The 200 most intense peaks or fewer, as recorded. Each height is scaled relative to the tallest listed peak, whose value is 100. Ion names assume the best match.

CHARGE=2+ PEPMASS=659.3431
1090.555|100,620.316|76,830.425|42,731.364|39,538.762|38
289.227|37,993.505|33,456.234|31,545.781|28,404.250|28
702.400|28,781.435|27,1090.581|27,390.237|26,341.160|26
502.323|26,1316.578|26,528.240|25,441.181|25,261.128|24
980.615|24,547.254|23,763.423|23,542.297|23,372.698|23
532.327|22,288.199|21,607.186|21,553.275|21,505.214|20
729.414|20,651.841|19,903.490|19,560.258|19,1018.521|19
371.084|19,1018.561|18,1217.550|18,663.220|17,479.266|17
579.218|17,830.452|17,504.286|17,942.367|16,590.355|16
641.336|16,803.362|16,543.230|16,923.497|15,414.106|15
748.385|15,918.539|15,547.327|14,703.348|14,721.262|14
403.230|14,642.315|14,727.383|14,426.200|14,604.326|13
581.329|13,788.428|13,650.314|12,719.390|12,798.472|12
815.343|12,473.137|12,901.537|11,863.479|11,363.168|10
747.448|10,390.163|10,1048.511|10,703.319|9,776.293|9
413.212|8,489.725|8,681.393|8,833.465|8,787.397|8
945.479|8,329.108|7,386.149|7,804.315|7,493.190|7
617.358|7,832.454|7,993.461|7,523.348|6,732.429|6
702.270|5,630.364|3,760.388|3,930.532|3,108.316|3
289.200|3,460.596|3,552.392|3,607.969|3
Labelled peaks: 288.199 y2+, 403.230 y3+, 630.364 y5+, 830.425 y7+, 993.505 y8+, 1090.555 y9+, 545.781 y9++, 289.200 y2+ isotope
Ranking:
1. NLPYEANIDIR: 90%
Mods: none
Monoisotopic mass: 1316.6725 Da
Mass error: -0.6 ppm
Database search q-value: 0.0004
Protein: GPN-loop GTPase 1 (SPBC119.15, O42906)
Species: Schizosaccharomyces pombe
Neutral mass: 1316.672 Da
Order not fixed by the main ion series: N1-L2, E5-A6, N7-I8, I10-R11

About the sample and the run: Sample: Schizosaccharomyces pombe 927. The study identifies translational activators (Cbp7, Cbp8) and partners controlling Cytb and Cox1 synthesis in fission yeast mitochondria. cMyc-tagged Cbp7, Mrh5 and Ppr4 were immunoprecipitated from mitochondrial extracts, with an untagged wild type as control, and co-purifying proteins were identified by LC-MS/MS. Enzyme: trypsin. Analysis was carried out on timsTOF Pro.